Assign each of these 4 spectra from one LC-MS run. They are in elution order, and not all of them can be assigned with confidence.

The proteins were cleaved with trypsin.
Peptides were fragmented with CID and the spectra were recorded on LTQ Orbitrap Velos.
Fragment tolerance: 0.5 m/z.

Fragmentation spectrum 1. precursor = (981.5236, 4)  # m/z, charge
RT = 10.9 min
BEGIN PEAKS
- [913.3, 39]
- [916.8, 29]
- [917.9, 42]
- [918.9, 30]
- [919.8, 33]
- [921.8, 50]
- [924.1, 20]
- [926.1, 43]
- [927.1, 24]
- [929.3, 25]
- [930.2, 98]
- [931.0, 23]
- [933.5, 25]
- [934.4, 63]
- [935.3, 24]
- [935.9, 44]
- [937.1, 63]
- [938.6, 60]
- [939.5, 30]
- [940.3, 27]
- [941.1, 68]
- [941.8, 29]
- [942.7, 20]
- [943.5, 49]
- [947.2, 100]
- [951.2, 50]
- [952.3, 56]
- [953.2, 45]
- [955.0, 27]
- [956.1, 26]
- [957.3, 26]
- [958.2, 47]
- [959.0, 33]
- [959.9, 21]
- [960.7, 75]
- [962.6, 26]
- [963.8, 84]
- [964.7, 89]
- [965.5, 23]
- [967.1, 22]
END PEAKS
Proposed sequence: no peptide assigned

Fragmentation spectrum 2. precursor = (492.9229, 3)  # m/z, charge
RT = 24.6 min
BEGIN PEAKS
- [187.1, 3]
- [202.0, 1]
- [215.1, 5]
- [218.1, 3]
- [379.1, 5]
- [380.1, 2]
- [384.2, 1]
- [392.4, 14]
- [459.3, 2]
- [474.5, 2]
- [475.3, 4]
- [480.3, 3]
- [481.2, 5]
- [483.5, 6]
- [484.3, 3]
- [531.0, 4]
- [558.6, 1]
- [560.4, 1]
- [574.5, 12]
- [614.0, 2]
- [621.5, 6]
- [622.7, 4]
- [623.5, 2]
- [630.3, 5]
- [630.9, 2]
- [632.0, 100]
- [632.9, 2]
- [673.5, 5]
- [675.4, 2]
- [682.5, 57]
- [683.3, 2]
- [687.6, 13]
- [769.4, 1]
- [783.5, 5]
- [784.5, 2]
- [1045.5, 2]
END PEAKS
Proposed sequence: LTDQNELQTISSK
Reliability: tentative
Annotation: [(632.0, "y_11²⁺"), (682.5, "y_12²⁺"), (574.5, "y_10²⁺"), (673.5, "y_12-H2O²⁺"), (215.1, "b_2"), (187.1, "a_2")]

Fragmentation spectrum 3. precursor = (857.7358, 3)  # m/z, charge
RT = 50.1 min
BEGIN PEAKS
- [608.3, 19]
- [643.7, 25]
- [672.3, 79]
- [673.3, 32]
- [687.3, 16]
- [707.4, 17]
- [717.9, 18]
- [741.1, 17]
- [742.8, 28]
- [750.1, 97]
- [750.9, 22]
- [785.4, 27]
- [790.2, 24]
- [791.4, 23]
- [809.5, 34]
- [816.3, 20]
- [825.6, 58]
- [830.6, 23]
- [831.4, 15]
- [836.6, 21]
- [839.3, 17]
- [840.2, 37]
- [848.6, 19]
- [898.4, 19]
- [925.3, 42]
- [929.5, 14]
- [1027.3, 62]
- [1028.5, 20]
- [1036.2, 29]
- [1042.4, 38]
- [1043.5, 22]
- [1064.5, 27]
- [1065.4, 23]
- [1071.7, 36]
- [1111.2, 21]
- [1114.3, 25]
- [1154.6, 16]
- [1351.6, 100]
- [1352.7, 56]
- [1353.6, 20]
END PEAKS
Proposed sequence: no confident match

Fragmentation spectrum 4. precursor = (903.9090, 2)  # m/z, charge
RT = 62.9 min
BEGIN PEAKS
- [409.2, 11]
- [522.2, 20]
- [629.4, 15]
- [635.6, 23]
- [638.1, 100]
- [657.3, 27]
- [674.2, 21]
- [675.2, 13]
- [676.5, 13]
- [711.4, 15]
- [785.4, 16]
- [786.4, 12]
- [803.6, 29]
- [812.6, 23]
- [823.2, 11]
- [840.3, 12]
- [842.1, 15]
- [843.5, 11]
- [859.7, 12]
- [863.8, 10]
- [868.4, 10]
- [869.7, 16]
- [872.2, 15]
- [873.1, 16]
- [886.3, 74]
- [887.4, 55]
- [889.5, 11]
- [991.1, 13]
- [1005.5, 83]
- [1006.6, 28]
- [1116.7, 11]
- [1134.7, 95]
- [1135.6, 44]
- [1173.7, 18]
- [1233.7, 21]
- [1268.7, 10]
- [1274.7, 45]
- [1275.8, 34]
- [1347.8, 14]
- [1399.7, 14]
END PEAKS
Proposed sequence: unknown